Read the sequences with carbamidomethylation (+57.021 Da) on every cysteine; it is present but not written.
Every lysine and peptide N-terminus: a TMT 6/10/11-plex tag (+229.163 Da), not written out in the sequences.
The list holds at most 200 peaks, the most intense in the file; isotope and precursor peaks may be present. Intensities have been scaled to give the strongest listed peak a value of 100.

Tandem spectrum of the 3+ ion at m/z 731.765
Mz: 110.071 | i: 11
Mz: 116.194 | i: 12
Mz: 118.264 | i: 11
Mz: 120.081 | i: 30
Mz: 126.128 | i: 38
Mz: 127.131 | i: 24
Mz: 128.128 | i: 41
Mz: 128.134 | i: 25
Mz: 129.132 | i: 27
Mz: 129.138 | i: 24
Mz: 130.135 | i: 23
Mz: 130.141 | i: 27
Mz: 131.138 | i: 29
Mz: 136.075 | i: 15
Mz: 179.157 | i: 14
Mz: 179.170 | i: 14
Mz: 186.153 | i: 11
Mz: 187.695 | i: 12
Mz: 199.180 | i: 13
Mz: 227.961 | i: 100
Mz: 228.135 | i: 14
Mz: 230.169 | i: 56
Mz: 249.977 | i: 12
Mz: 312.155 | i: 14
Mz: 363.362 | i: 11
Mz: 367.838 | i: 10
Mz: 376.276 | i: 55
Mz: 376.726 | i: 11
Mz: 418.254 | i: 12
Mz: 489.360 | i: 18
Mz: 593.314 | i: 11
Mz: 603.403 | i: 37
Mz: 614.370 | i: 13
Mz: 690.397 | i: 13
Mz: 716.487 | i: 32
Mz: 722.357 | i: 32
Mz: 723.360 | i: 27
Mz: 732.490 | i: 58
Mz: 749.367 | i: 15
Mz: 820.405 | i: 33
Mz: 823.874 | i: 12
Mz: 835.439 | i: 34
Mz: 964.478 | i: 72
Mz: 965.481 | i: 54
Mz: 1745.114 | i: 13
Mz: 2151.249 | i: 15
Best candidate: FSEELELSSLLINIK
Certainty: high
Mods: only the fixed ones
Matched intensity: 62%
Backbone bonds with an ion: 8 of 14
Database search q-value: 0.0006
Protein match: 1-phosphatidylinositol 4,5-bisphosphate phosphodiesterase gamma (sl, Q9VXH3)
Protein positions: 1215-1229
Protein's organism: Drosophila melanogaster
Measured neutral mass: 2192.273 Da
Peak annotations: 120.081 [imm F], 126.128 [tag reporter], 127.131 [tag reporter], 128.128 [tag reporter], 128.134 [tag reporter], 129.132 [tag reporter], 129.138 [tag reporter], 130.135 [tag reporter], 130.141 [tag reporter], 131.138 [tag reporter], 228.135 [internal IN], 230.169 [intact tag], 376.276 [y1], 489.360 [y2], 593.314 [b3], 603.403 [y3], 716.487 [y4], 722.357 [b4], 723.360 [b4 iso1], 835.439 [b5], 964.478 [b6], 965.481 [b6 iso1]

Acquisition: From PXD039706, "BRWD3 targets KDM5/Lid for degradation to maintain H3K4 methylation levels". The sample derives from Drosophila melanogaster. Conditions of this sample: material: embryos; time: 18-24 h after egg laying; extract: anti-HA immunoprecipitation; mixed conditions: BRWD3-HA IP and Oregon-R control IP, 3 replicates each. Digestion enzyme: trypsin. Tandem mass spectra were obtained on Orbitrap Fusion by means of HCD fragmentation.